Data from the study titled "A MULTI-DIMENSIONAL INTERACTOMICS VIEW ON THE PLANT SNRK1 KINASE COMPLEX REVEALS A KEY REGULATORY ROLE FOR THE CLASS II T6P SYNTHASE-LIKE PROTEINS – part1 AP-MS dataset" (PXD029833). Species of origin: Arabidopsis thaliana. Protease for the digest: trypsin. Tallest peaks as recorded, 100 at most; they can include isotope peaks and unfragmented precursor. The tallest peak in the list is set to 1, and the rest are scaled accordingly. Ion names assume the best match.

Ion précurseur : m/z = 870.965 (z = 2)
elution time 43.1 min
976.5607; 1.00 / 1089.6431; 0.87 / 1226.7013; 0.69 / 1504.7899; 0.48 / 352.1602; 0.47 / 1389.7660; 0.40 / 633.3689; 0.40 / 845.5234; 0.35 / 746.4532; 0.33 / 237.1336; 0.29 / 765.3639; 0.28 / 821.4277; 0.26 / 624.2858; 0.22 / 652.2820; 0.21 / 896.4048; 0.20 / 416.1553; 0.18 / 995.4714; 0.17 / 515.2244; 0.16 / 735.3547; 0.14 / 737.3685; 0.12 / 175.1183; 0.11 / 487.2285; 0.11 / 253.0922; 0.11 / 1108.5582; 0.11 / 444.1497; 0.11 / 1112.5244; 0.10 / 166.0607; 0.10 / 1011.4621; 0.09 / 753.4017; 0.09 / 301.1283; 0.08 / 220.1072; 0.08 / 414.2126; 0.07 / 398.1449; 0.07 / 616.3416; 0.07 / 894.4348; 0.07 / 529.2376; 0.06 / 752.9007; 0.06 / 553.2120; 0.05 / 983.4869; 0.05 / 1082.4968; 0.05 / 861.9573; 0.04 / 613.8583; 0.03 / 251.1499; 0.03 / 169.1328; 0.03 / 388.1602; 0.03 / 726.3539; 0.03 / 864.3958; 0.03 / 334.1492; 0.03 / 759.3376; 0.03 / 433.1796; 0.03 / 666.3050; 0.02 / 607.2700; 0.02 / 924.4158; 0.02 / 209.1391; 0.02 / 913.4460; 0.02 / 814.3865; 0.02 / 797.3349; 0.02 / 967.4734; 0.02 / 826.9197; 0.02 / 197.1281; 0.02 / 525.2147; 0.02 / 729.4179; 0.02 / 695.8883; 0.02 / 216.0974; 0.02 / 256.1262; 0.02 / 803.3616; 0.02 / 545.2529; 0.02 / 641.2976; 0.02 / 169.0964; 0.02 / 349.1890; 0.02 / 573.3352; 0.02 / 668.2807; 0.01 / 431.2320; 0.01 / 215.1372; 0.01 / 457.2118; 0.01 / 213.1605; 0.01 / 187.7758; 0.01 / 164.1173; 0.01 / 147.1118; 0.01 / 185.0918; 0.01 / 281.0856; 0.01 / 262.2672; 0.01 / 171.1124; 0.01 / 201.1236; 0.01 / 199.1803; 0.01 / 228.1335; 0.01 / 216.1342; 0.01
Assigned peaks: 175.1183 (y1), 209.1391 (a2), 213.1605 (internal VL), 237.1336 (b2), 251.1499 (internal HL), 253.0922 (internal HD), 301.1283 (internal YH), 334.1492 (b3-H2O), 352.1602 (b3), 414.2126 (internal YHL), 416.1553 (internal HDY), 487.2285 (a4), 515.2244 (b4), 529.2376 (internal DYHL), 545.2529 (internal YHLM), 553.2120 (internal HDYH), 613.8583 (y10²⁺), 616.3416 (y5-NH3), 624.2858 (a5), 633.3689 (y5), 652.2820 (b5), 737.3685 (a6), 746.4532 (y6), 752.9007 (y12²⁺), 753.4017 (y12²⁺ isotope), 765.3639 (b6), 821.4277 (y13²⁺), 845.5234 (y7), 861.9573 (p-H2O²⁺), 896.4048 (b7), 967.4734 (a8), 976.5607 (y8), 995.4714 (b8), 1089.6431 (y9), 1108.5582 (b9), 1226.7013 (y10), 1389.7660 (y11), 1504.7899 (y12)
Sequence: VHDYHLMVLPTFLR
Certainty: confident, 99%
PTMs: none
Formula: C82H125N21O19S
Monoisotopic mass: 1739.9181 Da
Intensity explained: 84%
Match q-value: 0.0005
Protein match: Alpha,alpha-trehalose-phosphate synthase [UDP-forming] 5 (TPS5, O23617)
Specificity: one end was not made by the enzyme